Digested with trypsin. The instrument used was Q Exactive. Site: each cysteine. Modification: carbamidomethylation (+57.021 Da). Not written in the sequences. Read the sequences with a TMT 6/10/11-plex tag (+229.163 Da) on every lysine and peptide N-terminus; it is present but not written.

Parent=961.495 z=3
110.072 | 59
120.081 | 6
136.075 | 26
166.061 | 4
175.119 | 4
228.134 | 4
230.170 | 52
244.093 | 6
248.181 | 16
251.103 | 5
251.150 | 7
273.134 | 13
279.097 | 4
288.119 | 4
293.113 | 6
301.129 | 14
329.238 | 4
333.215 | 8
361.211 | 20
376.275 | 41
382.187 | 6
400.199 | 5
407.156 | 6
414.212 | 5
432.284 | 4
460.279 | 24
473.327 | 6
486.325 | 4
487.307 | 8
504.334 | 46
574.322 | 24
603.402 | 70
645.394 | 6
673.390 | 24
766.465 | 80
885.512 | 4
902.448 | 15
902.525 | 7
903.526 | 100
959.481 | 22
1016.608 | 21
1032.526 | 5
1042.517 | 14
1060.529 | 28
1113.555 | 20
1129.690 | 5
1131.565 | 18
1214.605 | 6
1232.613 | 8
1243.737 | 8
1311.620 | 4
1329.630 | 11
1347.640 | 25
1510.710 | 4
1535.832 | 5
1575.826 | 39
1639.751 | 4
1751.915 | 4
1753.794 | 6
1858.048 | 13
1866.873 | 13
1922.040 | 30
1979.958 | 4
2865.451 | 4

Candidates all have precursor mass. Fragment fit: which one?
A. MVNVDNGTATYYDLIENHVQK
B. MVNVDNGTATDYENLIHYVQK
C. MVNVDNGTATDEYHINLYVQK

B fits best.

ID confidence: 99%
Identified fragments: 110.072 immonium H, 136.075 immonium Y, 228.134 internal NL, 230.170 tag ion, 244.093 internal EN, 251.103 internal DY-CO, 251.150 internal IH, 273.134 internal HY-CO, 279.097 internal DY, 288.119 internal ATD, 293.113 internal YE, 301.129 internal HY, 333.215 a1, 361.211 b1, 376.275 y1, 400.199 internal HYV, 407.156 internal YEN, 414.212 internal IHY, 432.284 a2, 460.279 b2, 486.325 y2-H2O, 487.307 y2-NH3, 504.334 y2, 574.322 b3, 603.402 y3, 645.394 a4, 673.390 b4, 766.465 y4, 903.526 y5, 959.481 b7, 1016.608 y6, 1042.517 b8-H2O, 1060.529 b8, 1113.555 b9-H2O, 1129.690 y7, 1131.565 b9, 1214.605 b10-H2O, 1232.613 b10, 1243.737 y8, 1329.630 b11-H2O, 1347.640 b11, 1510.710 b12, 1535.832 y10, 1639.751 b13, 1751.915 y12, 1753.794 b14, 1866.873 b15, 1979.958 b16